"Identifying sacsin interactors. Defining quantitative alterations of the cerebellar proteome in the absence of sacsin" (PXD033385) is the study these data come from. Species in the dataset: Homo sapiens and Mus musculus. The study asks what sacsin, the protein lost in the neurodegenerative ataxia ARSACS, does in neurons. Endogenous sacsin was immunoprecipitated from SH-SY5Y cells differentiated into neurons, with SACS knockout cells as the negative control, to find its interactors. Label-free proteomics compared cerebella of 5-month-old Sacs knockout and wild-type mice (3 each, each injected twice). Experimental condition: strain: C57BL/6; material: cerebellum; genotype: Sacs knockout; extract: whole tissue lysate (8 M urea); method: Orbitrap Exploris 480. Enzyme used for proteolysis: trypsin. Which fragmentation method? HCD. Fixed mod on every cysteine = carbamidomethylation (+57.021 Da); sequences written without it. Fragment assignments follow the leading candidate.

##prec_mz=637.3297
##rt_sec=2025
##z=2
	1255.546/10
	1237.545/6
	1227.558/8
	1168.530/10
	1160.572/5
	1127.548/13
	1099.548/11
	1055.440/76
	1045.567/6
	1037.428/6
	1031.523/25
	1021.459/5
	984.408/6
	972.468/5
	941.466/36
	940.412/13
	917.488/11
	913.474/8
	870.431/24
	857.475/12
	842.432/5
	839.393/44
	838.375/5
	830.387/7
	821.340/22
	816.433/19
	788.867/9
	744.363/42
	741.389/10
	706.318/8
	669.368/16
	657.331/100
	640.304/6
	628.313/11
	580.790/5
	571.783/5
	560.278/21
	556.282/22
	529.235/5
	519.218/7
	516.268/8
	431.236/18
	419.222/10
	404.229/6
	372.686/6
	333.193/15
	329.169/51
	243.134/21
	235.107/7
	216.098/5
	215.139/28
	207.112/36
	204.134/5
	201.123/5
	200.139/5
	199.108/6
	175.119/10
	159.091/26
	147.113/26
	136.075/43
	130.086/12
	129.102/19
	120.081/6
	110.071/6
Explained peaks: [(110.071, "imm. H"), (120.081, "imm. F"), (129.102, "y(1)-H2O"), (130.086, "y(1)-NH3"), (147.113, "y(1)"), (204.134, "y(2)"), (215.139, "a(2)"), (243.134, "b(2)"), (419.222, "y(4)"), (516.268, "y(9)^2"), (556.282, "y(5)"), (571.783, "y(10)-H2O^2"), (580.790, "y(10)^2"), (669.368, "y(6)"), (816.433, "y(7)"), (917.488, "y(8)"), (1031.523, "y(9)"), (1099.548, "a(10)"), (1127.548, "b(10)"), (1160.572, "y(10)")]
Proposed peptide: LENTFIHNTGK
Est. probability: 0.99
Other possibilities: none found
Monoisotopic mass: 1272.6463 Da | Precursor mass error: -1.1 ppm | Bonds covered: 9 of 10 | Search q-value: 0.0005 | Peptide ends: one end was not made by the enzyme | Residues whose order the peaks leave open: N8-T9